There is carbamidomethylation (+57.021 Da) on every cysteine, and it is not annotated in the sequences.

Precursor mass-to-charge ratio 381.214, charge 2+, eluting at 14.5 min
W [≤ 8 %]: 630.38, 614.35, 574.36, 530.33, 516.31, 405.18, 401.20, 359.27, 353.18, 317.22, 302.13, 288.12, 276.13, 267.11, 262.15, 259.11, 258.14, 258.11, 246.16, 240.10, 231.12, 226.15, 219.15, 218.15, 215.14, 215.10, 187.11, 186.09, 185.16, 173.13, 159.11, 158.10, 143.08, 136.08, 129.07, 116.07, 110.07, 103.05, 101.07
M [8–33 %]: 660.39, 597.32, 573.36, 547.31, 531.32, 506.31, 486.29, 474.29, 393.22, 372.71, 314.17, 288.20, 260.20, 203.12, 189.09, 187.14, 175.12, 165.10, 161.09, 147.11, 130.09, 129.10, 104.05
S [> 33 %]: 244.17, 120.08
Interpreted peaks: y1 +K (147.11), y2 +A (218.15), y3 +V (317.22), y5 +VD (531.32), y6 +V (630.38), b2 +MV (231.12), y1-H2O (129.10), y1-NH3 (130.09), a2 (203.12), immonium M (104.05)
Best match: MVVDVAK
How sure: good, 90%
Molecular formula: C33H60N8O10S | Monoisotopic mass: 760.4153 Da | Measured neutral mass: 760.413 Da | Residues whose order the peaks leave open: V3-D4

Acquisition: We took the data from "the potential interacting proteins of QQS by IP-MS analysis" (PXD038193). Origin (species): Arabidopsis thaliana. The sample: material: anthers; time: flower stage 12-15; genotype: wild type; extract: anti-FLAG immunoprecipitation. Proteins were cut into peptides with trypsin. The measurements used LTQ as the mass spectrometer and HCD for fragmentation.